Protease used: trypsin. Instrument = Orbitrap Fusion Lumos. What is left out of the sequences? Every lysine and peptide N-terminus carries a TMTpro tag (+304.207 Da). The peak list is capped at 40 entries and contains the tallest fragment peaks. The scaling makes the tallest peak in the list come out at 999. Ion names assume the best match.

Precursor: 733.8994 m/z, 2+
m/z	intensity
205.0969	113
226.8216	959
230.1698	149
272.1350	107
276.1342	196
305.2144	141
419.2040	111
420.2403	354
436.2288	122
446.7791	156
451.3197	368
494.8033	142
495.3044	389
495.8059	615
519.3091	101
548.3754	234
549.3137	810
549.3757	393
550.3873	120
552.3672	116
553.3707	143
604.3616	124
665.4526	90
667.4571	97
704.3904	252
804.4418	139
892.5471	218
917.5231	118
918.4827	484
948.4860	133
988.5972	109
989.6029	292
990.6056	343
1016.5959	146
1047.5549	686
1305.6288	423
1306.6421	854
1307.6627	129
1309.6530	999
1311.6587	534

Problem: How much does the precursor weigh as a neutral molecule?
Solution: Evaluating 2 × (m/z − 1.00728) gives 1465.784 Da.

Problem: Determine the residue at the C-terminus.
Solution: Arginine (R).

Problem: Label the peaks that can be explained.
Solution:
* 436.2288 = y4
* 549.3137 = y5
* 948.4860 = y9
* 1047.5549 = y10
* 420.2403 = b1
* 519.3091 = b2
* 704.3904 = b4
* 918.4827 = b6
* 272.1350 = y3-NH3
* 419.2040 = y4-NH3
* 305.2144 = cleaved tag

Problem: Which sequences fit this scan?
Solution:
1. DVGQVDIFGGR (almost certain, 99%)
Apparently also in the isolation window: ALDEALVK, charge 2, m/z 733.96; its peaks: y1 451.3197, y2 550.3873, b3 604.3616, b5 804.4418, b6 917.5231, b7 1016.5959